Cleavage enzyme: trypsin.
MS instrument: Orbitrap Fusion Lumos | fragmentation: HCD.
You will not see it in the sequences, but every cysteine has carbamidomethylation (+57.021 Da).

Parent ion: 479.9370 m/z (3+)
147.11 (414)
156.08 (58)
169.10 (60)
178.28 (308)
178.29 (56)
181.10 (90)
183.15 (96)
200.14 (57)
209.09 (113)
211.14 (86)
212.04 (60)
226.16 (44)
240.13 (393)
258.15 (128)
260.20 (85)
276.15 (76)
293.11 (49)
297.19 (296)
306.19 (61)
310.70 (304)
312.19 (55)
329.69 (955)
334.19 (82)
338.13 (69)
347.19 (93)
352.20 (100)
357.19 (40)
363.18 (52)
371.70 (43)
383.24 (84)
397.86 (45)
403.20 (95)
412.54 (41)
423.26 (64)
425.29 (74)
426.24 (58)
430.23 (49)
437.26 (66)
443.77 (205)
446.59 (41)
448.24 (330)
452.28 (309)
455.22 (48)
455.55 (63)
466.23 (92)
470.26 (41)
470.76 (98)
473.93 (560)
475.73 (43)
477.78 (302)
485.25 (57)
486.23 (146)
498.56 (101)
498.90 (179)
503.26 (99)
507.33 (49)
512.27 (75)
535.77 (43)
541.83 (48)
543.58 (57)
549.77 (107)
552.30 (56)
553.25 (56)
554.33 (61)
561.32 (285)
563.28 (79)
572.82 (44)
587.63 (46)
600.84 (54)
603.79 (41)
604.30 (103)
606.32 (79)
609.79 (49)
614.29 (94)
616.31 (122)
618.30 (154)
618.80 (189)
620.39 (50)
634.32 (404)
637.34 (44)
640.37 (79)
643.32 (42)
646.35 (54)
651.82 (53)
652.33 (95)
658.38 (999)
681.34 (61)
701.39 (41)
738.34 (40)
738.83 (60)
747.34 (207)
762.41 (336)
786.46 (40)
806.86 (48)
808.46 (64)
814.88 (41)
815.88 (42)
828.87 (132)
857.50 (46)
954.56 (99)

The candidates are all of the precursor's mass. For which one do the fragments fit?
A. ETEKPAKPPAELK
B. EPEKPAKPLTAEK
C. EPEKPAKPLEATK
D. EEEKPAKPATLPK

B fits best.

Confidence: 99%
Fragment assignments:
y1: 147.11
internal-PA: 169.10
internal-PL-CO: 183.15
internal-AK: 200.14
b2-H2O: 209.09
internal-PL: 211.14
internal-KP: 226.16
y2-H2O: 258.15
y2: 276.15
internal-KPA: 297.19
internal-PLT: 312.19
y6++: 329.69
b3-H2O: 338.13
y3: 347.19
internal-KPAK: 425.29
internal-EKPA: 426.24
y4-H2O: 430.23
y4: 448.24
b4-H2O: 466.23
prec-H2O+++: 473.93
y9++: 477.78
internal-PAKPL: 507.33
internal-PLTAE: 512.27
y10++: 541.83
y5: 561.32
b5-H2O: 563.28
b11-H2O++: 572.82
b6-H2O: 634.32
b12-H2O++: 637.34
y6-H2O: 640.37
b12++: 646.35
b6: 652.33
y6: 658.38
b7-H2O: 762.41
y7: 786.46
y8: 857.50
y9: 954.56
Likely co-fragmented peptide: AREEQAQREHEEYLK (4+), giving y2 260.20, b3 357.19, y3 423.26, b4 486.23, y4 552.30, b5 614.29, y5 681.34